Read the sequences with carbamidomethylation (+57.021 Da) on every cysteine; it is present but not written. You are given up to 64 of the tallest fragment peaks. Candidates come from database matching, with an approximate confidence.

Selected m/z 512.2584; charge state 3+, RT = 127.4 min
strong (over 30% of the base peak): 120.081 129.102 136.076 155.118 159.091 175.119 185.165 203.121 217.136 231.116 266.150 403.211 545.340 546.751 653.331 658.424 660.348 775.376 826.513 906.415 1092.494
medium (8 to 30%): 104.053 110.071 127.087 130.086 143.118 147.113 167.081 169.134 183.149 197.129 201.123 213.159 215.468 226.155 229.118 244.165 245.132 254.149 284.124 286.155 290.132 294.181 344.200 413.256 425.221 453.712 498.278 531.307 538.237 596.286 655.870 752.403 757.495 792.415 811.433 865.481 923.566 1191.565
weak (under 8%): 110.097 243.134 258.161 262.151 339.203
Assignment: VMLVWMDEKPMR
Match confidence: secure, 99%
PTMs: none
Molecular formula: C68H111N17O17S3
Calculated monoisotopic mass: 1533.7506 Da
Precursor error: +1.8 ppm
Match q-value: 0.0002
Neutral mass: 1533.753 Da
Order not fixed by the main ion series: V1-M2, P10-M11
Assignments:
imm M	104.053
imm W	159.091
y1	175.119
a2	203.121
b2	231.116
b3	344.200
y3	403.211
y7²⁺	453.712
y4	531.307
y8-NH3²⁺	538.237
y8²⁺	546.751
y9²⁺	596.286
y5	660.348
y6	775.376
y7	906.415
y8	1092.494
y9	1191.565

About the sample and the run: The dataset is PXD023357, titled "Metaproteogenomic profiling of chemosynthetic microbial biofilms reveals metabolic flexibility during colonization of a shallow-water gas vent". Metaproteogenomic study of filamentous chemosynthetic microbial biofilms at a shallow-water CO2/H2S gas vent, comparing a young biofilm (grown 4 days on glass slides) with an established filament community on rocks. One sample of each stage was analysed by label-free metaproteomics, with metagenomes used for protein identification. The sample: organism: microbial mat metagenome (Epsilon- and Gammaproteobacteria); material: filamentous microbial biofilm; setting: shallow-water marine gas vent, about 3 m depth; extract: total protein, Laemmli buffer and urea, in-gel trypsin digest; method: label-free nanoLC-MS/MS, C18, Q Exactive HF, data-dependent acquisition. Digestion protease: trypsin.